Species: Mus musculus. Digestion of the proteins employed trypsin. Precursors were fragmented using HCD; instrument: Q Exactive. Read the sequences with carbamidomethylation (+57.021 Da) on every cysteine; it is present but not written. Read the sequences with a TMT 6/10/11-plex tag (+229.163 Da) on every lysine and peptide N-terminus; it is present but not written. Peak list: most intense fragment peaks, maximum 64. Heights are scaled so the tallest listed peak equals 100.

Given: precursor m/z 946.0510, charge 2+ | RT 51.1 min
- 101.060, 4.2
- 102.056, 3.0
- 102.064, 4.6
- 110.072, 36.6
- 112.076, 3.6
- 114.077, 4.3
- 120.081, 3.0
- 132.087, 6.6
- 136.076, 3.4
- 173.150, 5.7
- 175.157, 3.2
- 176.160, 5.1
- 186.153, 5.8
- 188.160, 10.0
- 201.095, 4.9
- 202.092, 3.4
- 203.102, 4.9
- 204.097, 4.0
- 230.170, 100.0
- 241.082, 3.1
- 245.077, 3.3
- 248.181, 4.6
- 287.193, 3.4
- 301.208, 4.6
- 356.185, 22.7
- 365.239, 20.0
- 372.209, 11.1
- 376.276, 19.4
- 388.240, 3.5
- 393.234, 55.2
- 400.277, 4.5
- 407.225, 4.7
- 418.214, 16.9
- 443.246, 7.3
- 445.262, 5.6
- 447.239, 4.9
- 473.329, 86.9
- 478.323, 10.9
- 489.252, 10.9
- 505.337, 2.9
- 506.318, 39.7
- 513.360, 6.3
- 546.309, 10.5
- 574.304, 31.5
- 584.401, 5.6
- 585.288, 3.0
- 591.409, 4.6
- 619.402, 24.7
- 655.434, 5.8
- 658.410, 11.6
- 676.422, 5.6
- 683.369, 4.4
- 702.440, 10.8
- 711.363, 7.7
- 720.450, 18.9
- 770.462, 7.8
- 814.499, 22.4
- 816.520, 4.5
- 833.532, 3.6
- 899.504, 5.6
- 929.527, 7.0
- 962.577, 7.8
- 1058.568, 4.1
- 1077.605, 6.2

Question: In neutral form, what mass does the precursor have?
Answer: Subtract 1.00728 from the m/z and multiply the result by 2: 1890.087 Da.

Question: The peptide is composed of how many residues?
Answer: 13 amino acid residues.

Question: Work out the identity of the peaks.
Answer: [(102.056, "immonium E"), (136.076, "immonium Y"), (230.170, "intact tag"), (245.077, "internal EN[+0.9840]"), (365.239, "a1"), (376.276, "y1"), (393.234, "b1"), (473.329, "y2"), (478.323, "a2"), (506.318, "b2"), (591.409, "a3"), (619.402, "b3"), (658.410, "y4"), (702.440, "b4-18"), (720.450, "b4"), (814.499, "y6"), (833.532, "b5"), (929.527, "y7"), (962.577, "b6"), (1058.568, "y8"), (1077.605, "b7")]

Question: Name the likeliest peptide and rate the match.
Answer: YILTIEN[+0.9840]GVGQPK
Confidence: near certain, 99%
Runners-up: nothing close

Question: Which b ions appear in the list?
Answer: b1, b2, b3, b4, b5, b6 and b7.

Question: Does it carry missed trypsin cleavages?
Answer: None.

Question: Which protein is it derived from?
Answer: Titin (Ttn, A2ASS6), residues 29131 to 29143.

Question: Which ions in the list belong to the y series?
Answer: y1, y2, y4, y6, y7 and y8.